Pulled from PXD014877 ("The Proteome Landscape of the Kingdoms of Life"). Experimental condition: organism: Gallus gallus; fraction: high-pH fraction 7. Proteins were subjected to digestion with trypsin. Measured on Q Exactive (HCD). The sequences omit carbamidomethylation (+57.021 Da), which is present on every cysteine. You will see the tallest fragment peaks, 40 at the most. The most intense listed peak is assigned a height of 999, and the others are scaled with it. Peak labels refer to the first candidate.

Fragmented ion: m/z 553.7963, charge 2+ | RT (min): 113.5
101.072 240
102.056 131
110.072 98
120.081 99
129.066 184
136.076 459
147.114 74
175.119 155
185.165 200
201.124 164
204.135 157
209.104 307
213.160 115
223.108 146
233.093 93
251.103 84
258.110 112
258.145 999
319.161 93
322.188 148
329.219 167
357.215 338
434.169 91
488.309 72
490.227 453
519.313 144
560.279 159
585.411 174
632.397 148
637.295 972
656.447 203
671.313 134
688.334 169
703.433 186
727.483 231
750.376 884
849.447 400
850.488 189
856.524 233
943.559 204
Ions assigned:
- 120.081: imm. F
- 147.114: y1
- 185.165: internal LV-CO
- 204.135: y2
- 213.160: internal LV
- 258.145: b3
- 319.161: y3
- 329.219: a4
- 357.215: b4
- 434.169: internal FGND
- 490.227: y5
- 637.295: y6
- 750.376: y7
- 849.447: y8
Top hit: SGLVIFGNDGK
Match confidence: secure
PTMs: none
Monoisotopic mass: 1105.5768 Da
Protein match: 10-formyltetrahydrofolate dehydrogenase (ALDH1L2, A0A8V0YC05)
Location: 296-306
Protein's organism: Gallus gallus
Order taken from the database: S1-L3, G7-N8